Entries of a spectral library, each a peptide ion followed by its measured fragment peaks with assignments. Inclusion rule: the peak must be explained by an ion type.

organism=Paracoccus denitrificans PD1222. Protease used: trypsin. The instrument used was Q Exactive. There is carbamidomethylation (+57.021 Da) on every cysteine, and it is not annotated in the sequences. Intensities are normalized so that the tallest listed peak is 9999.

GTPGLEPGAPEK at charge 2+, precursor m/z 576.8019
BEGIN PEAKS
peak 84.0452 1571 imm. E-H2O
peak 84.0818 1860 imm. K-NH3
peak 86.0974 8936 imm. L/I
peak 127.0865 1202 int. PG-CO
peak 129.1026 6567 y1-H2O
peak 130.0872 1329 y1-NH3
peak 131.0818 4903 a2
peak 147.1131 4220 y1
peak 155.0815 6351 int. PG
peak 159.0772 4599 b2
peak 268.1653 4278 int. PGL
peak 373.2072 4172 y3
peak 397.2089 3462 int. PGLE
peak 497.7651 8482 y10++
peak 598.3207 9999 y6
peak 897.4683 1886 y9
END PEAKS
Match probability: 90%

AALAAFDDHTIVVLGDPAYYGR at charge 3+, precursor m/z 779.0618
BEGIN PEAKS
peak 175.1192 1558 y1
peak 256.1663 2003 b3
peak 284.1245 6076 int. DPA
peak 327.2029 1088 b4
peak 363.6810 1166 y6++
peak 558.2692 622 y4
peak 629.3050 932 y5
peak 726.3577 9999 y6
peak 841.3842 1117 y7
peak 898.4065 4660 y8
peak 1011.4939 1831 y9
peak 1013.4728 1197 b10
peak 1110.5615 1172 y10
peak 1126.5627 1378 b11
peak 1209.6273 523 y11
peak 1225.6200 2626 b12
peak 1324.6897 1318 b13
END PEAKS
Match probability: 99%

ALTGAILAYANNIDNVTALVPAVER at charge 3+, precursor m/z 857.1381
BEGIN PEAKS
peak 185.1276 849 b2
peak 396.2278 919 b5-H2O
peak 414.2333 3418 b5
peak 509.3080 1213 b6-H2O
peak 527.3167 1626 b6
peak 571.3224 9999 y5
peak 640.4011 904 b7
peak 670.3910 3830 y6
peak 711.4379 1119 b8
peak 783.4738 4990 y7
peak 854.5099 3364 y8
peak 874.5109 1050 b9
peak 955.5621 9438 y9
peak 1283.6921 1067 y12
END PEAKS
Match probability: 99%

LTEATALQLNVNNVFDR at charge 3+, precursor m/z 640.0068
BEGIN PEAKS
peak 175.1193 7783 y1
peak 187.1447 5580 a2
peak 197.1289 3732 b2-H2O
peak 215.1395 6642 b2
peak 284.1242 1340 int. TEA-H2O
peak 290.1469 1384 y2
peak 302.1349 1099 int. TEA
peak 313.1869 678 int. ALQ
peak 326.1712 2327 b3-H2O
peak 344.1822 2387 b3
peak 415.2244 1267 b4
peak 437.2126 4370 y3
peak 536.2803 1845 y4
peak 569.2939 3091 b6-H2O
peak 587.3015 2309 b6
peak 632.3184 1213 y5-H2O
peak 650.3256 2852 y5
peak 682.3763 1345 b7-H2O
peak 700.3904 1633 b7
peak 747.3445 1297 y6-NH3
peak 764.3677 9999 y6
peak 863.4390 3989 y7
peak 977.4811 6121 y8
peak 1073.5430 743 y9-NH3
peak 1090.5626 2446 y9
END PEAKS
Match probability: 99%

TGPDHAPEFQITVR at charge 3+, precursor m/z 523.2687
BEGIN PEAKS
peak 110.0721 2134 imm. H
peak 120.0812 9999 imm. F
peak 131.0818 2309 a2
peak 158.0926 400 y1-NH3
peak 159.0769 2135 b2
peak 173.1287 736 int. TV-CO
peak 175.1192 4694 y1
peak 199.1082 779 int. PE-CO
peak 201.1238 433 int. TV
peak 209.1034 1073 int. HA
peak 227.1026 1244 int. PE
peak 274.1878 1361 y2
peak 276.1349 1083 int. FQ
peak 299.6872 823 y5-H2O++
peak 350.1448 1012 int. PDH
peak 358.2078 365 y3-NH3
peak 375.2356 6288 y3
peak 403.1764 838 b8++
peak 421.1835 1543 int. PDHA
peak 488.3201 8764 y4
peak 508.2163 824 b5
peak 551.2617 364 a6
peak 561.2416 972 b6-H2O
peak 579.2531 3264 b6
peak 599.3516 2489 y5-NH3
peak 616.3785 4052 y5
peak 647.2778 422 int. PDHAPE
peak 746.4212 685 y6-NH3
peak 763.4456 2141 y6
peak 805.3475 3105 b8
peak 892.4908 387 y7
peak 952.4172 1129 b9
peak 972.5186 1077 y8-NH3
peak 989.5413 2597 y8
peak 1060.5835 721 y9
peak 1080.4821 823 b10
END PEAKS
Match probability: 99%